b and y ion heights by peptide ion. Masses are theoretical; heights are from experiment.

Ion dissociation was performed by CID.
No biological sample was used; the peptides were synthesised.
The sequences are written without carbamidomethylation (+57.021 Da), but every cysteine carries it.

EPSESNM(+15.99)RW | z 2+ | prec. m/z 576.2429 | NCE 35
mz[709.309]=100 y5
mz[463.195]=63 y7^2
mz[622.277]=46 y4
mz[361.198]=38 y2
mz[508.234]=27 y3
mz[205.097]=26 y1
mz[838.351]=12 y6
mz[925.383]=10 y7
mz[419.679]=7 y6^2
mz[443.177]=4 b4
mz[355.158]=2 y5^2
mz[947.389]=2 b8
mz[530.209]=2 b5
mz[227.103]=2 b2
mz[644.252]=1 b6
mz[314.135]=1 b3
mz[1022.436]=1 y8
mz[791.288]=1 b7

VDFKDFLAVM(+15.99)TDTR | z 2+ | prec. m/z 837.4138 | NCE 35
mz[730.366]=100 y12^2
mz[809.382]=51 y7
mz[1184.562]=49 y10
mz[1069.535]=29 y9
mz[276.167]=29 y2
mz[738.345]=27 y6
mz[1398.661]=27 b12
mz[639.277]=25 y5
mz[922.466]=24 y8
mz[865.445]=19 b7
mz[1035.551]=18 b9
mz[936.483]=15 b8
mz[605.293]=15 b5
mz[656.832]=12 y11^2
mz[752.361]=11 b6
mz[787.880]=6 y13^2
mz[391.194]=6 y3
mz[492.241]=6 y4
mz[1182.586]=4 b10
mz[490.266]=4 b4
mz[362.171]=2 b3
mz[1312.657]=2 y11
mz[1283.634]=2 b11
mz[1499.709]=1 b13
mz[750.358]=1 b13^2
mz[1459.725]=1 y12
mz[535.271]=1 y9^2
mz[405.195]=1 y7^2
mz[642.321]=1 b11^2
mz[433.226]=1 b7^2
mz[518.279]=1 b9^2
mz[468.745]=1 b8^2

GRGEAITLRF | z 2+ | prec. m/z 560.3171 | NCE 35
mz[477.778]=100 b9^2
mz[906.504]=52 y8
mz[720.440]=40 y6
mz[536.319]=33 y4
mz[798.447]=26 b8
mz[584.315]=26 b6
mz[400.194]=23 b4
mz[685.363]=22 b7
mz[649.403]=15 y5
mz[214.130]=10 b2
mz[471.231]=8 b5
mz[849.483]=7 y7
mz[435.271]=7 y3
mz[531.806]=5 y9^2
mz[322.187]=5 y2
mz[271.151]=2 b3
mz[166.086]=2 y1
mz[343.185]=2 b7^2
mz[954.548]=2 b9
mz[325.205]=1 y5^2
mz[236.119]=1 b5^2
mz[453.756]=1 y8^2

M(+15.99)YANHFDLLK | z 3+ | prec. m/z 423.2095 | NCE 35
mz[479.261]=100 y8^2
mz[443.743]=55 y7^2
mz[560.793]=38 y9^2
mz[561.258]=38 b9^2
mz[386.721]=20 y6^2
mz[373.281]=14 y3
mz[635.376]=12 y5
mz[488.308]=11 y4
mz[311.106]=10 b2
mz[317.126]=7 b5^2
mz[147.113]=6 y1
mz[390.660]=6 b6^2
mz[448.174]=5 b7^2
mz[318.192]=5 y5^2
mz[382.143]=4 b3
mz[504.716]=4 b8^2
mz[260.197]=4 y2
mz[496.186]=3 b4
mz[633.245]=2 b5
mz[1008.424]=2 b8
mz[187.144]=1 y3^2
mz[772.435]=1 y6
mz[780.313]=1 b6
mz[895.340]=1 b7
mz[957.515]=1 y8
mz[886.478]=1 y7

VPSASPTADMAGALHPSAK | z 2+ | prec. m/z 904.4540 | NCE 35
mz[1366.678]=100 y14
mz[1406.673]=60 b15
mz[854.920]=55 y18^2
mz[402.235]=35 y4
mz[982.514]=27 y10
mz[780.436]=23 y8
mz[1269.614]=23 b14
mz[1269.626]=23 y13
mz[851.473]=23 y9
mz[1453.710]=22 y15
mz[683.843]=20 y14^2
mz[1097.541]=18 y11
mz[806.393]=17 y17^2
mz[826.394]=16 b9
mz[539.282]=15 b6
mz[539.294]=15 y5
mz[762.877]=13 y16^2
mz[442.230]=13 b5
mz[727.359]=12 y15^2
mz[652.378]=12 y6
mz[1168.578]=11 y12
mz[1611.780]=10 y17
mz[831.401]=9 b18^2
mz[703.840]=7 b15^2
mz[723.415]=7 y7
mz[1028.472]=7 b11
mz[795.883]=7 b17^2
mz[640.330]=5 b7
mz[957.435]=5 b10
mz[711.367]=5 b8
mz[1524.748]=4 y16
mz[1085.493]=4 b12
mz[305.182]=3 y3
mz[752.367]=3 b16^2
mz[355.198]=3 b4
mz[491.761]=2 y10^2
mz[1156.530]=2 b13
mz[1503.726]=2 b16
mz[635.316]=2 y13^2
mz[1661.795]=2 b18
mz[284.160]=1 b3
mz[426.240]=1 y9^2
mz[549.274]=1 y11^2

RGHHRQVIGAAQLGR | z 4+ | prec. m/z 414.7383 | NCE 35
mz[437.910]=100 b12^3
mz[395.223]=73 b11^3
mz[371.544]=64 b10^3
mz[556.813]=60 b10^2
mz[345.224]=54 y3
mz[592.331]=37 b11^2
mz[473.283]=36 y4
mz[656.361]=35 b12^2
mz[232.140]=31 y2
mz[328.858]=26 b8^3
mz[492.784]=23 b8^2
mz[521.294]=19 b9^2
mz[347.865]=13 b9^3
mz[435.921]=12 y12^3
mz[436.242]=12 b7^2
mz[272.664]=9 y5^2
mz[544.320]=9 y5
mz[672.379]=9 y7
mz[291.163]=7 b7^3
mz[475.604]=7 b13^3
mz[237.145]=6 y4^2
mz[336.693]=5 y7^2
mz[393.235]=3 y8^2
mz[175.119]=3 y1
mz[173.116]=2 y3^2
mz[351.189]=2 b3
mz[308.182]=2 y6^2
mz[215.454]=2 b5^3
mz[615.357]=1 y6
mz[390.235]=1 y11^3
mz[494.611]=1 b14^3
mz[500.615]=1 y14^3
mz[214.130]=1 b2
mz[506.799]=1 y10^2
mz[258.141]=1 b6^3
mz[488.248]=1 b4
mz[653.379]=1 y12^2
mz[442.769]=1 y9^2
mz[244.627]=1 b4^2
mz[481.608]=1 y13^3
mz[644.349]=1 b5
mz[176.098]=1 b3^2
mz[785.463]=1 y8
mz[741.413]=1 b14^2
mz[712.903]=1 b13^2

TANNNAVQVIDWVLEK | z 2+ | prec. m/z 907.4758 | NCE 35
mz[1129.625]=100 y9
mz[789.414]=76 y6
mz[1228.694]=62 y10
mz[1001.567]=54 y8
mz[674.387]=53 y5
mz[389.239]=41 y3
mz[821.433]=35 y14^2
mz[1425.712]=34 b13
mz[488.308]=29 y4
mz[813.385]=28 b8
mz[1025.537]=26 b10
mz[1140.564]=24 b11
mz[1299.731]=22 y11
mz[1326.644]=19 b12
mz[685.326]=14 b7
mz[1538.796]=14 b14
mz[586.258]=13 b6
mz[764.412]=12 y13^2
mz[650.369]=11 y11^2
mz[1527.817]=10 y13
mz[1667.839]=10 b15
mz[1413.774]=9 y12
mz[515.221]=7 b5
mz[401.178]=7 b4
mz[276.155]=7 y2
mz[707.390]=3 y12^2
mz[1641.859]=2 y14
mz[565.316]=2 y9^2
mz[287.135]=2 b3
mz[902.498]=1 y7
mz[912.453]=1 b9
mz[501.287]=1 y8^2

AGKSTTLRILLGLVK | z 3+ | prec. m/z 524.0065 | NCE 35
mz[657.429]=100 y12^2
mz[662.919]=50 b13^2
mz[613.913]=42 y11^2
mz[721.477]=31 y13^2
mz[712.453]=29 b14^2
mz[606.377]=26 b12^2
mz[749.988]=16 y14^2
mz[642.455]=11 y6
mz[563.390]=11 y10^2
mz[512.866]=10 y9^2
mz[416.287]=7 y4
mz[408.240]=6 b8^2
mz[246.181]=5 y2
mz[755.539]=5 y7
mz[344.193]=5 b4
mz[464.782]=5 b9^2
mz[577.866]=4 b11^2
mz[456.324]=4 y8^2
mz[529.371]=4 y5
mz[257.161]=3 b3
mz[445.241]=3 b5
mz[546.288]=2 b6
mz[815.473]=2 b8
mz[378.273]=1 y7^2
mz[1041.641]=1 b10
mz[359.265]=1 y3
mz[1324.831]=1 b13
mz[911.640]=1 y8
mz[928.557]=1 b9
mz[1154.726]=1 b11
mz[1211.747]=1 b12
mz[180.136]=1 y3^2
mz[330.190]=1 b7^2
mz[1024.724]=1 y9
mz[223.124]=1 b5^2
mz[265.189]=1 y5^2
mz[147.113]=1 y1
mz[1125.772]=1 y10
mz[1313.851]=1 y12

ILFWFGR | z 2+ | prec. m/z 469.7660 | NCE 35
mz[712.357]=100 y5
mz[227.175]=28 b2
mz[565.288]=18 y4
mz[356.682]=14 y5^2
mz[379.209]=9 y3
mz[374.244]=8 b3
mz[825.441]=4 y6
mz[560.323]=3 b4
mz[232.140]=2 y2
mz[413.224]=1 y6^2
mz[707.392]=1 b5
mz[175.119]=1 y1
mz[764.413]=1 b6
mz[283.148]=1 y4^2

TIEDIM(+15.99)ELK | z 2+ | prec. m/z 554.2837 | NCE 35
mz[893.428]=100 y7
mz[215.139]=24 b2
mz[764.386]=18 y6
mz[536.275]=8 y4
mz[344.182]=4 b3
mz[961.455]=4 b8
mz[649.359]=4 y5
mz[447.218]=3 y7^2
mz[503.760]=3 y8^2
mz[389.239]=2 y3
mz[459.209]=2 b4
mz[848.371]=2 b7
mz[260.197]=2 y2
mz[719.328]=2 b6
mz[572.293]=1 b5
mz[1006.513]=1 y8
mz[325.183]=1 y5^2
mz[268.641]=1 y4^2
mz[382.697]=1 y6^2

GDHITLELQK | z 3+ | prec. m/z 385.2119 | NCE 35
mz[517.298]=100 y4
mz[319.169]=52 b6^2
mz[310.115]=44 b3
mz[524.246]=35 b5
mz[315.695]=28 y5^2
mz[637.330]=20 b6
mz[630.382]=16 y5
mz[262.627]=15 b5^2
mz[147.113]=11 y1
mz[259.153]=10 y4^2
mz[504.261]=9 b9^2
mz[275.171]=9 y2
mz[440.232]=9 b8^2
mz[423.199]=8 b4
mz[366.219]=7 y6^2
mz[766.373]=6 b7
mz[194.631]=4 y3^2
mz[491.290]=3 y8^2
mz[388.255]=3 y3
mz[422.761]=1 y7^2
mz[548.803]=1 y9^2
mz[879.457]=1 b8
mz[173.056]=1 b2
mz[731.430]=1 y6
mz[212.103]=1 b4^2
mz[138.089]=1 y2^2
mz[844.514]=1 y7
mz[383.690]=1 b7^2

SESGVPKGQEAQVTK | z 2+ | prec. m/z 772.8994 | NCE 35
mz[1085.595]=100 y10
mz[664.862]=32 y13^2
mz[543.301]=27 y10^2
mz[860.447]=18 y8
mz[742.373]=7 b8
mz[1297.638]=7 b13
mz[546.325]=6 y5
mz[343.179]=6 b7^2
mz[460.204]=6 b5
mz[729.383]=5 y14^2
mz[621.346]=5 y12^2
mz[699.847]=5 b14^2
mz[999.474]=4 b10
mz[1398.686]=4 b14
mz[988.542]=3 y9
mz[599.789]=3 b12^2
mz[675.367]=3 y6
mz[649.323]=3 b13^2
mz[1198.570]=2 b12
mz[1070.511]=2 b11
mz[361.135]=2 b4
mz[494.775]=2 y9^2
mz[475.287]=2 y4
mz[685.352]=2 b7
mz[248.160]=2 y2
mz[870.432]=2 b9
mz[347.229]=2 y3
mz[557.257]=2 b6
mz[803.426]=1 y7
mz[1241.685]=1 y12
mz[500.241]=1 b10^2
mz[304.114]=1 b3
mz[592.835]=1 y11^2
mz[1184.663]=1 y11
mz[1328.717]=1 y13
mz[402.217]=1 y7^2
mz[217.082]=1 b2

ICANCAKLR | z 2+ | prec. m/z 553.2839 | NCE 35
mz[496.742]=100 y8^2
mz[832.446]=78 y7
mz[761.409]=25 y6
mz[416.727]=17 y7^2
mz[274.122]=14 b2
mz[647.366]=12 y5
mz[487.335]=12 y4
mz[288.203]=10 y2
mz[931.449]=8 b8
mz[992.476]=5 y8
mz[818.365]=5 b7
mz[345.159]=4 b3
mz[416.298]=4 y3
mz[175.119]=4 y1
mz[619.233]=4 b5
mz[459.202]=3 b4
mz[244.171]=3 y4^2
mz[690.270]=2 b6
mz[381.208]=2 y6^2
mz[466.228]=2 b8^2
mz[324.187]=2 y5^2
mz[409.686]=1 b7^2

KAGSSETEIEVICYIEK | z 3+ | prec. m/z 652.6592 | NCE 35
mz[905.432]=100 b16^2
mz[622.822]=97 b12^2
mz[712.333]=90 y5
mz[825.417]=78 y6
mz[840.911]=73 b15^2
mz[566.280]=57 b11^2
mz[552.303]=43 y4
mz[516.746]=37 b10^2
mz[924.486]=35 y7
mz[702.837]=34 b13^2
mz[784.369]=32 b14^2
mz[413.212]=26 y6^2
mz[1032.484]=23 b10
mz[790.358]=20 b8
mz[1131.553]=19 b11
mz[452.225]=17 b9^2
mz[583.810]=15 y9^2
mz[276.155]=15 y2
mz[903.442]=15 b9
mz[1053.529]=15 y8
mz[878.919]=14 y15^2
mz[389.239]=13 y3
mz[462.747]=13 y7^2
mz[527.268]=9 y8^2
mz[661.315]=7 b7
mz[560.267]=5 b6
mz[763.376]=5 y12^2
mz[431.225]=2 b5
mz[698.855]=2 y11^2
mz[395.682]=2 b8^2
mz[1244.637]=1 b12
mz[344.193]=1 b4
mz[648.331]=1 y10^2
mz[257.161]=1 b3
mz[1166.613]=1 y9
mz[195.123]=1 y3^2
mz[200.139]=1 b2
mz[331.161]=1 b7^2